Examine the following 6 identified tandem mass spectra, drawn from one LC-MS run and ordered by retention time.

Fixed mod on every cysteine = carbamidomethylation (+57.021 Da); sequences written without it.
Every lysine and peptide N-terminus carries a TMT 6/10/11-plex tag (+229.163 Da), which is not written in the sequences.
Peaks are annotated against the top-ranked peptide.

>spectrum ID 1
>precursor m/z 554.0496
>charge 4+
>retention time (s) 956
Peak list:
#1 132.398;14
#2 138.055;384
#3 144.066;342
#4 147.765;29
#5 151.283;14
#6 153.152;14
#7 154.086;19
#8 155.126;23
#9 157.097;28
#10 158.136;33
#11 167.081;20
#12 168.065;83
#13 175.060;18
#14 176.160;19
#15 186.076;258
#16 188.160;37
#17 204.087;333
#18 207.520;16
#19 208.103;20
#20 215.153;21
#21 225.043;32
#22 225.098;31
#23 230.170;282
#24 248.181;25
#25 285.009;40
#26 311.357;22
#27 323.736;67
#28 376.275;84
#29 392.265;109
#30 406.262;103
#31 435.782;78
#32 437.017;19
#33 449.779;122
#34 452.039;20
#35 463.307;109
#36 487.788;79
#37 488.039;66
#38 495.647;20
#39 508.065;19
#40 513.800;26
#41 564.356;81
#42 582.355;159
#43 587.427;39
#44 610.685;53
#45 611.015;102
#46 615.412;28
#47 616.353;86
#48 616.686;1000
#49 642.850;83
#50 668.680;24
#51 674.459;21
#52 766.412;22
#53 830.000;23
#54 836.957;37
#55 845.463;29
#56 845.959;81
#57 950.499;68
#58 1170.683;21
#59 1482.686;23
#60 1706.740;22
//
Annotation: 138.06 ox HexNAc fragment; 144.07 ox HexNAc fragment; 168.07 ox HexNAc-2H2O; 186.08 ox HexNAc-H2O; 204.09 ox HexNAc; 225.10 internal-SH; 230.17 intact tag; 376.28 y1; 406.26 b3²⁺; 449.78 b4²⁺; 463.31 y2; 564.36 y3; 587.43 b1; 616.69 Y0³⁺; 642.85 b8²⁺; 674.46 b2; 766.41 y5; 950.50 y7
Ranked matches: {"KSHSPSSDTSK and O-linked sugar of composition HexNAc1Hex1 (+365.132 Da), position not fixed by the fragments": 0.90}

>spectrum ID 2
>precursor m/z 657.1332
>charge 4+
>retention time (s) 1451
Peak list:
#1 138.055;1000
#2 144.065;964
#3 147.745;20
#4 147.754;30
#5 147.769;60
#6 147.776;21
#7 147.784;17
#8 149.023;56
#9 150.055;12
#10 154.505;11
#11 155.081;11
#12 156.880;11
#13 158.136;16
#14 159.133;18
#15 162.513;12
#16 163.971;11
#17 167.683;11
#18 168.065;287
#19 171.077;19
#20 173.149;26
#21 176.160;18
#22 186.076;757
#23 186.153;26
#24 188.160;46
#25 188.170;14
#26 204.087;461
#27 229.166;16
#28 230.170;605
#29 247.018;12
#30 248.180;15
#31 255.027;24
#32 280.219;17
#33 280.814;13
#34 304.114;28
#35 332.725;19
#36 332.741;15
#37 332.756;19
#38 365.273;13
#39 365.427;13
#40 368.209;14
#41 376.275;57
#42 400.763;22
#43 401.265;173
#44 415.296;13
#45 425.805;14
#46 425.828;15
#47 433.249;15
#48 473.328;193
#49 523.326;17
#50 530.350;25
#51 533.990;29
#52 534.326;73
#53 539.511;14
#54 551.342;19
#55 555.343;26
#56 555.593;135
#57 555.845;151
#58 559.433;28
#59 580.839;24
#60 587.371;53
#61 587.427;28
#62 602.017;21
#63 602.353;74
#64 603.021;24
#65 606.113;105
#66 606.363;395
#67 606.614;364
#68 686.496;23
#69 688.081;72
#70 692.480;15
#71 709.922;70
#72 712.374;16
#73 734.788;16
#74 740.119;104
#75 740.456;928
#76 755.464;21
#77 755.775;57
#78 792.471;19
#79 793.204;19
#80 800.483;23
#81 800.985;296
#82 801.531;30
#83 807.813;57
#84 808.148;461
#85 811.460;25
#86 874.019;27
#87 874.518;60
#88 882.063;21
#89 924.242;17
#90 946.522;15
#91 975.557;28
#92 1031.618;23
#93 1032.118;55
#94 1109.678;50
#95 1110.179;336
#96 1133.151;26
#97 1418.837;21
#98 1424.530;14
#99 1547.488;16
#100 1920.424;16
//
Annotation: 138.06 ox HexNAc fragment; 144.07 ox HexNAc fragment; 168.07 ox HexNAc-2H2O; 186.08 ox HexNAc-H2O; 204.09 ox HexNAc; 230.17 intact tag; 376.28 y1; 401.27 b3²⁺; 473.33 y2; 530.35 y6²⁺; 555.59 Y0⁴⁺; 555.85 Y0⁴⁺ isotope; 559.43 a1; 580.84 b8²⁺; 587.37 internal-AASK; 587.43 b1; 606.36 Y1⁴⁺; 606.61 Y1⁴⁺ isotope; 686.50 b2; 709.92 y11²⁺; 740.46 Y0³⁺; 808.15 Y1³⁺; 874.02 b12²⁺; 1110.18 Y0²⁺; 1418.84 y11
Ranked matches: {"KVDGGGTSAASKPK plus O-linked sugar of composition HexNAc2 (+406.159 Da), site not determined": 0.90}

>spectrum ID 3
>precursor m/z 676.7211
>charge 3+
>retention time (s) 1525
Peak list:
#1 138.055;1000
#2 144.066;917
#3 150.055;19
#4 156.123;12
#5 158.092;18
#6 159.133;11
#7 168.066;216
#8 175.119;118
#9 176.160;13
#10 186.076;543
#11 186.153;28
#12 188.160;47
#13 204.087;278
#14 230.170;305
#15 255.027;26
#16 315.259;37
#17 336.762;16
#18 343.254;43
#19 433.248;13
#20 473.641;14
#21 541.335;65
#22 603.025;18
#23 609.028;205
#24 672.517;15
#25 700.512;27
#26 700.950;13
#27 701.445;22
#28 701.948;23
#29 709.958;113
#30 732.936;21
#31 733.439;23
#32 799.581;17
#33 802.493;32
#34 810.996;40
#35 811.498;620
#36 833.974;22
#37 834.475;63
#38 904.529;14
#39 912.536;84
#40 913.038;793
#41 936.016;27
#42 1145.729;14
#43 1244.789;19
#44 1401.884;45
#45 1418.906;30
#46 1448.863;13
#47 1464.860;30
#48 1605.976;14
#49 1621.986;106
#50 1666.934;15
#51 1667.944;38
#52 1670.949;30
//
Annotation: 138.06 ox HexNAc fragment; 144.07 ox HexNAc fragment; 158.09 y1-NH3; 168.07 ox HexNAc-2H2O; 175.12 y1; 186.08 ox HexNAc-H2O; 204.09 ox HexNAc; 230.17 intact tag; 315.26 a1; 343.25 b1; 473.64 Y0³⁺; 541.34 Y1³⁺; 672.52 a2; 700.51 b2; 709.96 Y0²⁺; 799.58 b3; 811.50 Y1²⁺; 1145.73 b7; 1244.79 b8; 1418.91 Y0; 1621.99 Y1
Ranked matches: {"LKVSSTAVR plus O-linked sugar of composition HexNAc3 (+609.238 Da), site not determined": 0.90}

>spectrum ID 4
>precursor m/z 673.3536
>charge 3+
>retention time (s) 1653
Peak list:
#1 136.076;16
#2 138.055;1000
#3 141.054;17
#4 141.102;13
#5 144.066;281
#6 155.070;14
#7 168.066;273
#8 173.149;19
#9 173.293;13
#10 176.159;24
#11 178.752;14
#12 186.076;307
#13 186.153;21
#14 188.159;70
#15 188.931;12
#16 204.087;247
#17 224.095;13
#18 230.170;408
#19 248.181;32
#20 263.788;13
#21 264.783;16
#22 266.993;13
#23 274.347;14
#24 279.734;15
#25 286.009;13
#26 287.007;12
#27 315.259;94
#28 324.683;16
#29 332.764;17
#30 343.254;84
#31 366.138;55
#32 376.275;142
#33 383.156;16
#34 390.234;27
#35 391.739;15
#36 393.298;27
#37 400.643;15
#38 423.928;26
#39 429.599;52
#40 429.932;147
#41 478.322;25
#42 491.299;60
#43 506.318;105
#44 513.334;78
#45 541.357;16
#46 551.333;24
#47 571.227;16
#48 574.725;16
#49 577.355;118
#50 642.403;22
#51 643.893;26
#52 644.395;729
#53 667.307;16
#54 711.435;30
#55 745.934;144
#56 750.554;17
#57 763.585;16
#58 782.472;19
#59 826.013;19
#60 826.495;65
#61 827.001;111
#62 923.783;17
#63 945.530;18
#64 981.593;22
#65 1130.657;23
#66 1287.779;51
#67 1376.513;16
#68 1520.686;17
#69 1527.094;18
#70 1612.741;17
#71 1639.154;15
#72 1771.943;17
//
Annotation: 136.08 immonium Y; 138.06 ox HexNAc fragment; 144.07 ox HexNAc fragment; 168.07 ox HexNAc-2H2O; 186.08 ox HexNAc-H2O; 204.09 ox HexNAc; 230.17 intact tag; 315.26 a1; 343.25 b1; 366.14 ox HexHexNAc; 376.28 y1; 391.74 y5²⁺; 429.93 Y0³⁺; 478.32 a2; 506.32 b2; 513.33 y2; 577.36 b3; 644.40 Y0²⁺; 711.44 y4; 745.93 Y1²⁺; 782.47 y5; 945.53 y6; 1287.78 Y0
Ranked matches: {"LYAPT[Glycan:O-HexNAc2Hex2]HK": 0.90}
Elemental formula: C83[13C]8H146N14[15N]2O34; Precursor mass error: -0.3 ppm; Order not fixed by the main ion series: P4-T5

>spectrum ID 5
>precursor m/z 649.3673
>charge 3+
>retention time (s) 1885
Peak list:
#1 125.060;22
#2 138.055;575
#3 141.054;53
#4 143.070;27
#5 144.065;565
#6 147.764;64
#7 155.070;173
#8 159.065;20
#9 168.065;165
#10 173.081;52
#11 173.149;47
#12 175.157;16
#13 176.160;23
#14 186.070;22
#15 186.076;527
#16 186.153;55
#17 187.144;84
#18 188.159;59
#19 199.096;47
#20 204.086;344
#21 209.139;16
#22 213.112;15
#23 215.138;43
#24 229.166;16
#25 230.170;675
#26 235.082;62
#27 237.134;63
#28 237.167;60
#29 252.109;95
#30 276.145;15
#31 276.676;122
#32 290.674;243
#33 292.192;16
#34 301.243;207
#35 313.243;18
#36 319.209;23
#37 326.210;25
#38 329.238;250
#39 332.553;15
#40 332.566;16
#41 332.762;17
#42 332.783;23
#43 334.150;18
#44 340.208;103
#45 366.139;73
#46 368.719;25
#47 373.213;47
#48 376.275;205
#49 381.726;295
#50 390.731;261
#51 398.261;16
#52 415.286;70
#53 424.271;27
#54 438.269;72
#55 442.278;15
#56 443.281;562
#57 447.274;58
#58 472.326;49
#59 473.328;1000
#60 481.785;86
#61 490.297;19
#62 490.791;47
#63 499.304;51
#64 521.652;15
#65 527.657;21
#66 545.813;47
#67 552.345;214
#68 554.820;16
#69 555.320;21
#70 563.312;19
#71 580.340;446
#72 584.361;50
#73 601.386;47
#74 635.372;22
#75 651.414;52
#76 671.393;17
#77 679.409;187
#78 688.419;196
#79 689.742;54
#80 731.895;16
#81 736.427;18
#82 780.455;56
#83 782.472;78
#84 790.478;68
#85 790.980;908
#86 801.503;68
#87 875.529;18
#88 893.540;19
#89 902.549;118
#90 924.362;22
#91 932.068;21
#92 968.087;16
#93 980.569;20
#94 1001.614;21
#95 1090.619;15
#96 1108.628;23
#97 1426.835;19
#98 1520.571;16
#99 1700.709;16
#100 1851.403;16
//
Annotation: 138.06 ox HexNAc fragment; 144.07 ox HexNAc fragment; 168.07 ox HexNAc-2H2O; 186.08 ox HexNAc-H2O; 187.14 internal-TL-CO; 204.09 ox HexNAc; 209.14 internal-HV-CO; 215.14 internal-TL; 230.17 intact tag; 237.13 internal-HV; 237.17 y2²⁺; 252.11 internal-NH; 290.67 b3²⁺; 301.24 a1; 329.24 b1; 340.21 b4²⁺; 366.14 ox HexHexNAc; 376.28 y1; 381.73 b5-H2O²⁺; 390.73 b5²⁺; 415.29 a2; 438.27 b6-H2O²⁺; 443.28 b2; 447.27 b6²⁺; 473.33 y2; 481.79 b7-H2O²⁺; 490.79 b7²⁺; 527.66 Y0³⁺; 545.81 b8-H2O²⁺; 552.35 a3; 554.82 b8²⁺; 555.32 b8²⁺ isotope; 563.31 b3-NH3; 580.34 b3; 584.36 y3-NH3; 601.39 y3; 651.41 a4; 671.39 y4-NH3; 679.41 b4; 688.42 y4; 780.46 b5; 790.98 Y0²⁺; 801.50 y5; 875.53 b6-H2O; 893.54 b6; 902.55 y6; 980.57 b7; 1001.61 y7; 1090.62 b8-H2O; 1108.63 b8
Ranked matches: {"VNHVTLSQPK + O-linked sugar of composition HexNAc1Hex1 (+365.132 Da) (site open)": 0.90}

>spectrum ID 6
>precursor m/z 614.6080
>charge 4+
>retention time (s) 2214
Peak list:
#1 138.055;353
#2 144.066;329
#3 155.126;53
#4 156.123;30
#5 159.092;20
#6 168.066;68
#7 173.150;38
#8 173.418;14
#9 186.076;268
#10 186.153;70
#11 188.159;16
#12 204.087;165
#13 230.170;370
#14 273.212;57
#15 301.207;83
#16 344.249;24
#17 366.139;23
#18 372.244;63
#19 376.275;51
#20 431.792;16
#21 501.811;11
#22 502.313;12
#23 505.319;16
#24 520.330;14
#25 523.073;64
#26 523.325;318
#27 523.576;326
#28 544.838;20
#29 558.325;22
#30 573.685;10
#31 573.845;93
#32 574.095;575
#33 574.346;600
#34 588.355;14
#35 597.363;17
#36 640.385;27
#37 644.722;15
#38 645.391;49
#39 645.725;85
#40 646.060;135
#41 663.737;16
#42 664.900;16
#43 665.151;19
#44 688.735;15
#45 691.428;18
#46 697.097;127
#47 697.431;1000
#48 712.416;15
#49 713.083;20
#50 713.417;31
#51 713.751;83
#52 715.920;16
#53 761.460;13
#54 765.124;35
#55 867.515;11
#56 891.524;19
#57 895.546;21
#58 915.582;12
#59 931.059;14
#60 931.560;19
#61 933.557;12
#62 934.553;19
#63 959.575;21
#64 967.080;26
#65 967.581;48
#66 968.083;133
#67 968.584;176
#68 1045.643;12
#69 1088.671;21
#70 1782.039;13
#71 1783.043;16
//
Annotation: 138.06 ox HexNAc fragment; 144.07 ox HexNAc fragment; 159.09 immonium W; 168.07 ox HexNAc-2H2O; 186.08 ox HexNAc-H2O; 204.09 ox HexNAc; 230.17 intact tag; 273.21 a1; 301.21 b1; 344.25 a2; 366.14 ox HexHexNAc; 372.24 b2; 376.28 y1; 431.79 y3²⁺; 501.81 b5²⁺; 502.31 b5²⁺ isotope; 505.32 y2; 523.33 Y0⁴⁺; 523.58 Y0⁴⁺ isotope; 544.84 y5²⁺; 558.33 b3; 573.69 y8³⁺; 574.10 Y1⁴⁺; 574.35 Y1⁴⁺ isotope; 588.36 y6²⁺; 597.36 y9³⁺; 697.43 Y0³⁺; 765.12 Y1³⁺; 895.55 y9²⁺; 915.58 b4; 1045.64 Y0²⁺; 1088.67 y5
Ranked matches: {"AAWKS[Glycan:O-HexNAc1Hex1]PEKEK": 0.90}
Elemental formula: C99[13C]16H187N19[15N]4O34; Precursor mass error: -0.0 ppm; Order not fixed by the main ion series: P6-E7

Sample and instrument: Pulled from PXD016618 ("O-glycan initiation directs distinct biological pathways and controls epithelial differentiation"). Organism(s): Homo sapiens. Reduction, alkylation, tryptic digestion, neuraminidase desialylation, TMT10plex labelling of wild type and GALNT1/2/3 knockout clones, Jacalin lectin weak affinity enrichment, high pH fractionation; nanoLC on Orbitrap Fusion with HCD/ETD fragmentation. The protease here was trypsin.